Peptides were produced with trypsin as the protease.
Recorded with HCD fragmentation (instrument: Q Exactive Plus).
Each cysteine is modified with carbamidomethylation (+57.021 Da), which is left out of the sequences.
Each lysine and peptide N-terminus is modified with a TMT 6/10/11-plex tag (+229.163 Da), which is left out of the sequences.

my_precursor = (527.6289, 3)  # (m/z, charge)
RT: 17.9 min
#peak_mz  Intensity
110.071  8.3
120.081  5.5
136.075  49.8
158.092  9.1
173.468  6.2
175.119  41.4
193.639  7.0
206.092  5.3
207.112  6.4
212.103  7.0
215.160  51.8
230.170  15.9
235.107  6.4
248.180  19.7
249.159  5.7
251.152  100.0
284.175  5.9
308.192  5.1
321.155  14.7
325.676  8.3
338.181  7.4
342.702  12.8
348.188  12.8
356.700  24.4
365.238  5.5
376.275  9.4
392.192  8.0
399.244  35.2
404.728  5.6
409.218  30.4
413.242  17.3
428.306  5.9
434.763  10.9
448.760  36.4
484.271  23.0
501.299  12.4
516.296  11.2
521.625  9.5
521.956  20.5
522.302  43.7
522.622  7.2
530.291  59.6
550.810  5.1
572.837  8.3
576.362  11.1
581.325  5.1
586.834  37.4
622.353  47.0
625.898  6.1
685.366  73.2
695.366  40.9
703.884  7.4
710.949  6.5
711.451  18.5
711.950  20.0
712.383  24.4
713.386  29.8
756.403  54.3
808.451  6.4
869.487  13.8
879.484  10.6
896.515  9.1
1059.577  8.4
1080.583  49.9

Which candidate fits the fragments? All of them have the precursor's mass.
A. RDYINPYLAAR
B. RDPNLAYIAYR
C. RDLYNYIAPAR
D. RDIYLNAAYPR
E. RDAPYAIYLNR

Result: B, RDPNLAYIAYR. Number of matched b and y ions: 6 for A, 20 for B, 6 for C, 6 for D and 6 for E.

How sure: almost certain, 99%
Peak assignments: 251.152 = b2²⁺ | 685.366 = y5 | 530.291 = b7²⁺ | 756.403 = y6 | 1080.583 = y9 | 136.075 = Imm-Y | 622.353 = b9²⁺ | 522.302 = y4 | 175.119 = y1 | 695.366 = b4-NH3 | 586.834 = b8²⁺ | 448.760 = b6²⁺ | 409.218 = y3 | 356.700 = b4²⁺ | 484.271 = b2-NH3 | 521.956 = precursor-NH3³⁺ | 413.242 = b5²⁺ | 230.170 = intact tag | 321.155 = y2-NH3 | 869.487 = y7 | 348.188 = b4-NH3²⁺ | 501.299 = b2 | 879.484 = b6-NH3 | 521.625 = precursor-H2O³⁺ | 158.092 = y1-NH3 | 896.515 = b6 | 1059.577 = b7 | 392.192 = y3-NH3 | 338.181 = y2 | 703.884 = b10²⁺ | 193.639 = b1²⁺ | 212.103 = internal PN | 808.451 = b5-NH3 | 235.107 = internal AY | 207.112 = internal AY-CO | 404.728 = b5-NH3²⁺ | 581.325 = b3-NH3